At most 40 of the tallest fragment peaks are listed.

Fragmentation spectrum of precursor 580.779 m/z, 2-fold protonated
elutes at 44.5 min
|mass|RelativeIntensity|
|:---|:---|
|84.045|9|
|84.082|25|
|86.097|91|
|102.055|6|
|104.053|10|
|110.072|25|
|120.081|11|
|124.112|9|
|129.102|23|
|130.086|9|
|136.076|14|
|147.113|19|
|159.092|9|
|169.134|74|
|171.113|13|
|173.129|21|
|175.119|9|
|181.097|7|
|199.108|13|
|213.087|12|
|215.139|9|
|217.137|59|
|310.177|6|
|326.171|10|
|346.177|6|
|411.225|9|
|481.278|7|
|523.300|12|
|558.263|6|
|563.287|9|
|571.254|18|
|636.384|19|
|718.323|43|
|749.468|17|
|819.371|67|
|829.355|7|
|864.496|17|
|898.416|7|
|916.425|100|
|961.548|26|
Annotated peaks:
mz,ion
147.113,y1 +K
310.177,y2 +Y
411.225,y3 +T
571.254,y4 +C(+57.02)
718.323,y5 +F
819.371,y6 +T
916.425,y7 +P
129.102,y1-H2O
130.086,y1-NH3
898.416,y7-H2O
217.137,a2
171.113,PT-CO internal
181.097,PT-H2O internal
199.108,PT internal
346.177,PTF internal
84.082,immonium K-NH3
86.097,immonium L/I
104.053,immonium M
120.081,immonium F
136.076,immonium Y
Sequence: IMPTFC(+57.02)TYK (confident)
Matched intensity: 64%
Bond coverage: 7 of 8
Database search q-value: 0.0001
Protein match: ZP domain-containing protein (A0A5K4EZT2)
Protein positions: 77-85
Organism: Schistosoma mansoni
Order not shown by the fragments: I1-M2
Looks chimeric with: SLPDILYGKR, charge 2, m/z 581.34; its peaks: y1 175.119, y4 523.300, y5 636.384, y6 749.468, y7 864.496, y8 961.548

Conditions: Source species: Schistosoma mansoni. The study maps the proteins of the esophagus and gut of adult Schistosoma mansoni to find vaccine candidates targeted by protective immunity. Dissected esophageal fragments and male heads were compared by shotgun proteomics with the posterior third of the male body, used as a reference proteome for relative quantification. Protease for the digest: trypsin.